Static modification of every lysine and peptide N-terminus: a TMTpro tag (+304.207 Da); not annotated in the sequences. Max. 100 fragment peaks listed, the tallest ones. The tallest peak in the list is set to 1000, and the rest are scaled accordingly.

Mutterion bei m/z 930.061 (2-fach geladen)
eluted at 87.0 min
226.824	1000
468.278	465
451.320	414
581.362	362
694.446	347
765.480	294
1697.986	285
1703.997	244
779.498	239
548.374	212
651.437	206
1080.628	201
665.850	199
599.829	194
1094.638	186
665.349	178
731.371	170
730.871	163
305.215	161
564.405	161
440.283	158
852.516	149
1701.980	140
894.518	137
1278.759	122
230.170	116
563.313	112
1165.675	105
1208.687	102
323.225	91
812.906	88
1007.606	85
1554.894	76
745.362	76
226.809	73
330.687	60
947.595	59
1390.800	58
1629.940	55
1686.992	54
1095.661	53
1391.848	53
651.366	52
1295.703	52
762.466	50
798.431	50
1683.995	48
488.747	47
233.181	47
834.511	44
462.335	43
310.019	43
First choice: YLLASLDQSLK (confidence 0.75) or YLIASLDQSLK (confidence 0.25)
Observed mass: 1858.107 Da
Ion assignments, assuming the first:
451.320	y1
564.405	y2
651.437	y3
779.498	y4
894.518	y5
1007.606	y6
1094.638	y7
1165.675	y8
1278.759	y9
1391.848	y10
468.278	b1
581.362	b2
694.446	b3
765.480	b4
852.516	b5
1080.628	b7
1208.687	b8
762.466	y4-NH3
834.511	b5-H2O
947.595	b6-H2O
1390.800	b10-H2O
440.283	a1
305.215	tag ion

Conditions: Digestion enzyme: trypsin. Tandem mass spectra were obtained on Orbitrap Fusion Lumos.